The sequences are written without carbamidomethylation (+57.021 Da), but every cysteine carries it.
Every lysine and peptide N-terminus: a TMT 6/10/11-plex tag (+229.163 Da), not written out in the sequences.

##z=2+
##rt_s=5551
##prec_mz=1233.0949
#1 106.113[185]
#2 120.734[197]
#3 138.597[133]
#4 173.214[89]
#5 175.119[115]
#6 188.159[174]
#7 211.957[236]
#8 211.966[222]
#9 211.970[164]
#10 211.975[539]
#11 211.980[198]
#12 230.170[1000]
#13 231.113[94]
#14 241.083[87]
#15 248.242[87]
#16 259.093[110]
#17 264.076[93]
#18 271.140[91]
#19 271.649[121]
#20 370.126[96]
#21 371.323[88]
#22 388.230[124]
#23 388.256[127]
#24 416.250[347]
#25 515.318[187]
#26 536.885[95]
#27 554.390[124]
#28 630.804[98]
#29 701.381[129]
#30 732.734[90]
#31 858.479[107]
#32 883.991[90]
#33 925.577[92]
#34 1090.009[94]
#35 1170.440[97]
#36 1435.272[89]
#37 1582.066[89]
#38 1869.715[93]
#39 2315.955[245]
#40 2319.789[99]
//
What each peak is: 230.17 whole tag; 416.25 b1; 515.32 b2; 701.38 b4; 388.26 a1; 388.23 y3; 175.12 y1; 858.48 y8
Rank 1: WVADQEEEFEDSLGNVVNR
ID confidence: strong
Error: +1.7 ppm; From protein: Splicing factor 3A subunit 3 (noi, O46106); Position in protein: 473-491; Precursor neutral mass: 2464.175 Da; Order not fixed by the main ion series: A3-D4, Q5-D11, S12-V16, V17-N18

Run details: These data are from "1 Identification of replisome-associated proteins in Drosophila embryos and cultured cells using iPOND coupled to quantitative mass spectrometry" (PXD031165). In terms of species, the sample is from Drosophila melanogaster. EdU pulse (about 10 min) or thymidine chase (30 min), formaldehyde fixation, click biotinylation, streptavidin capture; trypsin digestion, TMT10plex labelling, MudPIT LC-MS/MS on Exploris 480 (embryos) or Q Exactive HF (S2 cells), Proteome Discoverer search results. Conditions of this sample: material: whole embryos; time: 3-5 h after egg laying (post-MZT); extract: iPOND streptavidin pull-down of EdU-labelled nascent chromatin; multiplexed conditions: EdU pulse and thymidine chase replicates. Digestion: trypsin. The spectra were recorded with HCD fragmentation.